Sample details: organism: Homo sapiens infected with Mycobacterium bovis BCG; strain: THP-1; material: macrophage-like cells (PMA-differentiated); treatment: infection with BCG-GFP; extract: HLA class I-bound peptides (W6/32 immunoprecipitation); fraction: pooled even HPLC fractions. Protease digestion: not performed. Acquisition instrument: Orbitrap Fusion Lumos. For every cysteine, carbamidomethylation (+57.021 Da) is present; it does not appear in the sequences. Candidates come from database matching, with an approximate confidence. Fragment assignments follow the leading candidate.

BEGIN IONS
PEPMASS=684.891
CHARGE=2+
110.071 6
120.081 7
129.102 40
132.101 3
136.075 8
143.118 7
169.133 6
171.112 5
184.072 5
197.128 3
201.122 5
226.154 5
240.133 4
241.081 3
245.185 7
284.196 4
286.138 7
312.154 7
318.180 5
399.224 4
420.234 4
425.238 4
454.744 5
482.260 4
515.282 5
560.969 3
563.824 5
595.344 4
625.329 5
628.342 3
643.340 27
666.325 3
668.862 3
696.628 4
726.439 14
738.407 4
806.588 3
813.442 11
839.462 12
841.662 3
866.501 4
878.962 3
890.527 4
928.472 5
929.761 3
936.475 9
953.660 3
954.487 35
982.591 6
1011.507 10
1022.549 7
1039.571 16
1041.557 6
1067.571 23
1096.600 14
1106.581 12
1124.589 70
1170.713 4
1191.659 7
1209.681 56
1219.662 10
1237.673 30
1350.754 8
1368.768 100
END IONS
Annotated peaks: 132.101 y1 +L; 245.185 y2 +L; 726.439 y7; 982.591 y9 +KQ; 515.282 b4; 643.340 b5 +Q; 839.462 b7 +PV; 420.234 b7^2; 954.487 b8 +D; 1067.571 b9 +L; 1124.589 b10 +G; 1237.673 b11 +L; 284.196 y3-H2O; 241.081 b2-H2O; 625.329 b5-H2O; 936.475 b8-H2O; 1106.581 b10-H2O; 1219.662 b11-H2O; 1039.571 a9; 1096.600 a10; 1209.681 a11; 1368.768 p; 286.138 int DLG; 312.154 int PVD; 399.224 int DLGL; 425.238 int PVDL; 482.260 int PVDLG; 595.344 int PVDLGL
Candidate sequences:
#1 [Acetyl]-SEKKQPVDLGLL	0.98
Molecular formula: C61H105N15O20 | Calculated monoisotopic mass: 1367.7660 Da | Backbone bonds with an ion: 8 of 11 | Source protein: 26S proteasome complex subunit SEM1 (SEM1, P60896) | Residues: 2-13 | Order not shown by the fragments: S1-K3, P6-V7